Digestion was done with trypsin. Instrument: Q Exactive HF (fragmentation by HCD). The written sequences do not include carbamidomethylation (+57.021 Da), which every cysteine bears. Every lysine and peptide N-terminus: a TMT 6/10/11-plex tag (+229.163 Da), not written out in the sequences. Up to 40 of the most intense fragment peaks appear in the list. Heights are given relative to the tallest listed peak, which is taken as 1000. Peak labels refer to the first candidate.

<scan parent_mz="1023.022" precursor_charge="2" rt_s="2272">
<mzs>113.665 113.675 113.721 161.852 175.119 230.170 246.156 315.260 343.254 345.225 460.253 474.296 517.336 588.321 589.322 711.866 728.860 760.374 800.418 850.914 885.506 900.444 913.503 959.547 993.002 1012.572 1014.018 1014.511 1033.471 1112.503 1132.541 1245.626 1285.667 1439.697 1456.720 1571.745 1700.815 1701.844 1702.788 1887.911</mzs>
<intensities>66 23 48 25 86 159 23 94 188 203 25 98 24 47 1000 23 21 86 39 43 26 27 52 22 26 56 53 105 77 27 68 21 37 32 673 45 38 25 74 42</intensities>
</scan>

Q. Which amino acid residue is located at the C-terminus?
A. That is arginine (R).

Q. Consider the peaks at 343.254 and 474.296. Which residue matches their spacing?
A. The spacing of 131.042 matches methionine (M), whose residue mass is 131.040.

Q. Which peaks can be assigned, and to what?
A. 589.32 = b(3); 1456.72 = y(13); 345.23 = y(3); 343.25 = b(1); 230.17 = cleaved tag; 1014.51 = parent-NH3 2+; 474.30 = b(2); 315.26 = a(1); 760.37 = y(6); 175.12 = y(1); 1033.47 = y(9); 1702.79 = y(15); 1132.54 = y(10); 1012.57 = b(7); 1014.02 = parent-H2O 2+; 913.50 = b(6); 1571.75 = y(14); 850.91 = b(13) 2+; 800.42 = b(5); 1700.82 = b(13); 1285.67 = b(10); 1439.70 = y(13)-NH3; 900.44 = b(14) 2+; 885.51 = a(6); 460.25 = y(4); 246.16 = y(2); 711.87 = b(11) 2+; 1245.63 = y(11); 728.86 = y(13) 2+

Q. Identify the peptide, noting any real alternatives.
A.
  IMDPNIVGSEHYDVAR: 0.99